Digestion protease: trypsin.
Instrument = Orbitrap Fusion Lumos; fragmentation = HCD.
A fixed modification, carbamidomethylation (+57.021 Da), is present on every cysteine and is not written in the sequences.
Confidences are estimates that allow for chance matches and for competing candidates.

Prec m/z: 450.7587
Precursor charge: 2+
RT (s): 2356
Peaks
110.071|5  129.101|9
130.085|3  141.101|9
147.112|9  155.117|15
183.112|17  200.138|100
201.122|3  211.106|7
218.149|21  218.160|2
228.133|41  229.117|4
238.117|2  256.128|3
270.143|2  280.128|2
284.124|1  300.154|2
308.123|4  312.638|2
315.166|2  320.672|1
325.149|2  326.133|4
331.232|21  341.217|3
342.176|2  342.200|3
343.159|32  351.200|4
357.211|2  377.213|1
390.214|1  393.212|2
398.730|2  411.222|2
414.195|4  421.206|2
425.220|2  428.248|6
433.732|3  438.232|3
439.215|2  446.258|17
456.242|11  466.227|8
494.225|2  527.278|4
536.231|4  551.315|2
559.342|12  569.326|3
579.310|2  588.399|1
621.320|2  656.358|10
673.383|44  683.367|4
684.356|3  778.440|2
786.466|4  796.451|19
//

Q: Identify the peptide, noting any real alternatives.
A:
- NINLDIAK	0.99

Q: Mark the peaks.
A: y1 147.112; y2 218.149; y3 331.232; y4 446.258; y5 559.342; y6 673.383; y7 786.466; b2 228.133; b3 342.176; b6 683.367; y1-18 129.101; y1-17 130.085; y2-17 201.122; y4-18 428.248; y6-17 656.358; b2-17 211.106; b3-17 325.149; b4-17 438.232; a2 200.138; int LD 229.117; int DIA 300.154; int INL 341.217; int LDI 342.200; int NLD 343.159; int INLD 456.242

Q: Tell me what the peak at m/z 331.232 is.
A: m/z 331.232 is identified as y3, representing the last 3 residues (IAK), charge 1+.